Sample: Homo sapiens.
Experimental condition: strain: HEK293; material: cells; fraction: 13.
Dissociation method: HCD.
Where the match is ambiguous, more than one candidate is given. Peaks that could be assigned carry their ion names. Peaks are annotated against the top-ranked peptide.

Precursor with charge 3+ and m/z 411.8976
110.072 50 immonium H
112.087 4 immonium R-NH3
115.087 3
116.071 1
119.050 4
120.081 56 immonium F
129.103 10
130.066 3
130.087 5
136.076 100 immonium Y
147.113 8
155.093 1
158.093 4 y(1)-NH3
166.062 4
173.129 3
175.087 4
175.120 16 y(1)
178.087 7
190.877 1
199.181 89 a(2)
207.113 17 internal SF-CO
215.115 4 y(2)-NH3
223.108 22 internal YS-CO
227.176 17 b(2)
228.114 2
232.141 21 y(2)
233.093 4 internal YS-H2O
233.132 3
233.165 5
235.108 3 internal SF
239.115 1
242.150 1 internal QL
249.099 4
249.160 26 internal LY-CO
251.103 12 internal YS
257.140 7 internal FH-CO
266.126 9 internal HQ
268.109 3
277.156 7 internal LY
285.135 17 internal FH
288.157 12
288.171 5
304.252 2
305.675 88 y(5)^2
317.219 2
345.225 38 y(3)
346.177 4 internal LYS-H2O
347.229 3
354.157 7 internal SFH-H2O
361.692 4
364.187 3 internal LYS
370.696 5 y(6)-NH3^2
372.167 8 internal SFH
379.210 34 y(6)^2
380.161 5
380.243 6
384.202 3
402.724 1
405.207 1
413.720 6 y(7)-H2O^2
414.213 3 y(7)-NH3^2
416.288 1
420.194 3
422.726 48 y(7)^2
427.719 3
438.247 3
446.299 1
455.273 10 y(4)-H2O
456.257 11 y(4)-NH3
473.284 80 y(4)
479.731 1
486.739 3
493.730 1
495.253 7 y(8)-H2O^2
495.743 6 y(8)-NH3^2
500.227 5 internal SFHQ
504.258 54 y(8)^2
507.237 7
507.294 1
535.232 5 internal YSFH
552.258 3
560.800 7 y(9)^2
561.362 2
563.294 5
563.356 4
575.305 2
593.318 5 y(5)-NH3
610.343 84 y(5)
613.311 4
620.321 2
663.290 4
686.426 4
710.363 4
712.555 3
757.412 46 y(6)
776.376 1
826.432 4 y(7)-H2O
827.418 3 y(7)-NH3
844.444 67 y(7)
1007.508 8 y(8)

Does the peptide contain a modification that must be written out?
None to report.

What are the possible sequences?
1. LLYSFHQLGR (99%)

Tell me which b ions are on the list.
b2.